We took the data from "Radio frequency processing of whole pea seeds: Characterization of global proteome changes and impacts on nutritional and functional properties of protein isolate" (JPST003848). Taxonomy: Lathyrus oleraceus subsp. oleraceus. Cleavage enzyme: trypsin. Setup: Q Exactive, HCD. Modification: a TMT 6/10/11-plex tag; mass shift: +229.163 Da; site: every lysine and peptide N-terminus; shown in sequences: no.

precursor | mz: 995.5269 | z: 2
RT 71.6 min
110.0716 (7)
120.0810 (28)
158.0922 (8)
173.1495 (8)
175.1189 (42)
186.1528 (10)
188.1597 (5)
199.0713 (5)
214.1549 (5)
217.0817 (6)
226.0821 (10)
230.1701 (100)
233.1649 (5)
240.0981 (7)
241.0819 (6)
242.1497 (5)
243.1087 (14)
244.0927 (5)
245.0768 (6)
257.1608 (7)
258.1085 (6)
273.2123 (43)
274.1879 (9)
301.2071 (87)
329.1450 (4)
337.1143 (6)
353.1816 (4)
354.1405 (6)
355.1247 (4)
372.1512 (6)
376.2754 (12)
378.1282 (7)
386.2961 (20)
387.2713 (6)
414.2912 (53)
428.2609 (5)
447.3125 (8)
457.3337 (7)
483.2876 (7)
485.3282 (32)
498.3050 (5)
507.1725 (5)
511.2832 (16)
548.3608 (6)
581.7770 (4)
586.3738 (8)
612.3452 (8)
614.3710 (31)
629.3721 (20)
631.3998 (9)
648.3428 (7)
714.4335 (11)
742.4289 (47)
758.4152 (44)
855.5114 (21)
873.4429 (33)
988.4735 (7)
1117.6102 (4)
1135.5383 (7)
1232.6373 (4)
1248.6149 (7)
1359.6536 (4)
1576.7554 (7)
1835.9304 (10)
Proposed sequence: ALAEQLFDDENQLVR
Reliability: secure
Precursor mass error: +1.1 ppm; Share of listed intensity explained: 85%; Bond coverage: 13 of 14; Neutral mass: 1989.039 Da; Order taken from the database: N11-Q12
Interpreted peaks:
120.0810 immonium F
158.0922 y1-NH3+
175.1189 y1+
214.1549 int. QL-CO
217.0817 int. DE-CO
226.0821 int. EN-H2O
230.1701 intact tag
240.0981 int. EQ-H2O
242.1497 int. QL
243.1087 int. NQ
244.0927 int. EN
245.0768 int. DE
257.1608 y2-NH3+
258.1085 int. EQ
273.2123 a1+
274.1879 y2+
301.2071 b1+
329.1450 int. AEQ
354.1405 int. ENQ-H2O
372.1512 int. ENQ
378.1282 int. FDD
386.2961 a2+
387.2713 y3+
414.2912 b2+
457.3337 a3+
485.3282 b3+
498.3050 y4-NH3+
507.1725 int. FDDE
586.3738 a4+
612.3452 y5-NH3+
614.3710 b4+
629.3721 y5+
714.4335 a5+
742.4289 b5+
758.4152 y6+
855.5114 b6+
873.4429 y7+
988.4735 y8+
1117.6102 b8+
1135.5383 y9+
1232.6373 b9+
1248.6149 y10+
1359.6536 y11-NH3+
1576.7554 y13+